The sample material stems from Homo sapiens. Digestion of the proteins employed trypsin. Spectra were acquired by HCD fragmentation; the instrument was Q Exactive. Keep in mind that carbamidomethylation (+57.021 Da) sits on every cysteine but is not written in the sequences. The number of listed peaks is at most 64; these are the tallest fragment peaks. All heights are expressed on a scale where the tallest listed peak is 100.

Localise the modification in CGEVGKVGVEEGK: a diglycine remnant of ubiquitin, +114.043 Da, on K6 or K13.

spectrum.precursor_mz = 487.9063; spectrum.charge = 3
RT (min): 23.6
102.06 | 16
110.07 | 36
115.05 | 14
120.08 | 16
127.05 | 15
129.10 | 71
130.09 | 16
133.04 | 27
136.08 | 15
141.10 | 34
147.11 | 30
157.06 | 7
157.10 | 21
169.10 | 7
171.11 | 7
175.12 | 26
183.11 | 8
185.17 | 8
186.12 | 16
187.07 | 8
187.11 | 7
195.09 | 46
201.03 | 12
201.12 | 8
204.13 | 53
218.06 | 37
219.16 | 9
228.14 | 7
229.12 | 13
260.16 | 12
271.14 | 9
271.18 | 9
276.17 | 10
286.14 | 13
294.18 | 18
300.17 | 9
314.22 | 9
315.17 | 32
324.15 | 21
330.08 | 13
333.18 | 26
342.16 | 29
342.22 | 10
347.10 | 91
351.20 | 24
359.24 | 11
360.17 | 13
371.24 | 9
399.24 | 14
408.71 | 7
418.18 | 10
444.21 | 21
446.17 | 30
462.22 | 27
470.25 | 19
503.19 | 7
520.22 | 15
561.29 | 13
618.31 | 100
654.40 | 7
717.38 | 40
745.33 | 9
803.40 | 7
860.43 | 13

Assigned site K6: CGEVGK(+114.04)VGVEEGK. y2 at 204.13, y6 at 618.31 and y7 at 717.38: consistent with K6, not with K13.

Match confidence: confident
Assignments: 147.11 (y1 +K), 204.13 (y2 +G), 333.18 (y3 +E), 462.22 (y4 +E), 561.29 (y5 +V), 618.31 (y6 +G), 717.38 (y7 +V), 218.06 (b2 +CG), 347.10 (b3 +E), 446.17 (b4 +V), 503.19 (b5 +G), 745.33 (b6 +K(+114.04)), 129.10 (y1-H2O), 130.09 (y1-NH3), 186.12 (y2-H2O), 187.11 (y2-NH3), 315.17 (y3-H2O), 444.21 (y4-H2O), 133.04 (a1), 418.18 (a4), 157.10 (internal VG), 187.07 (internal GE), 201.12 (internal EV-CO), 229.12 (internal EV), 286.14 (internal GEV), 300.17 (internal GK(+114.04)), 314.22 (internal K(+114.04)V-CO), 342.22 (internal K(+114.04)V), 399.24 (internal VGK(+114.04)), 102.06 (imm E)